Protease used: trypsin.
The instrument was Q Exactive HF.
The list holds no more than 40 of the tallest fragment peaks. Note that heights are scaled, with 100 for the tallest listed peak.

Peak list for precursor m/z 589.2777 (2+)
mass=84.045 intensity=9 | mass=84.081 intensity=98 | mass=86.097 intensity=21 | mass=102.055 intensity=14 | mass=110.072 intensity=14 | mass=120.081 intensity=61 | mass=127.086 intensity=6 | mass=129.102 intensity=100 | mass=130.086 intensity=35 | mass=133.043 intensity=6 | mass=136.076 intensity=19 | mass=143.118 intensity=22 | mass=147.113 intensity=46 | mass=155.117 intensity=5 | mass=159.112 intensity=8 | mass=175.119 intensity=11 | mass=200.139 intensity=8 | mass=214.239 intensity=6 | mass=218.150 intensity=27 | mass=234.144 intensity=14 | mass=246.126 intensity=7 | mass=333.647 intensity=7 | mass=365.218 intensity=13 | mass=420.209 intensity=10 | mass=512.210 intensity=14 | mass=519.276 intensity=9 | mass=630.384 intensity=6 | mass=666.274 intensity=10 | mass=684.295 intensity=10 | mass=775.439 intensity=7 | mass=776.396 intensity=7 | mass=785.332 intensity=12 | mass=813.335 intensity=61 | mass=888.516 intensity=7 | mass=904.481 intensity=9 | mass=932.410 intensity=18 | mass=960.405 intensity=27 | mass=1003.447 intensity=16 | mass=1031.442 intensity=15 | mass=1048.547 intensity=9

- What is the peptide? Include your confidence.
  1) (pyro)-QREDATEFAK | 99%

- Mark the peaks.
  a1 at 84.045, imm. K-NH3 at 84.081, imm. E at 102.055, imm. F at 120.081, y1-H2O at 129.102, y1-NH3 at 130.086, y1 at 147.113, y2-H2O at 200.139, y2 at 218.150, b6-H2O^2 at 333.647, y3 at 365.218, b4 at 512.210, b6 at 684.295, b7 at 813.335, a8 at 932.410, b8 at 960.405, a9 at 1003.447, b9 at 1031.442

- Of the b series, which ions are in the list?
  b4, b6, b7, b8 and b9.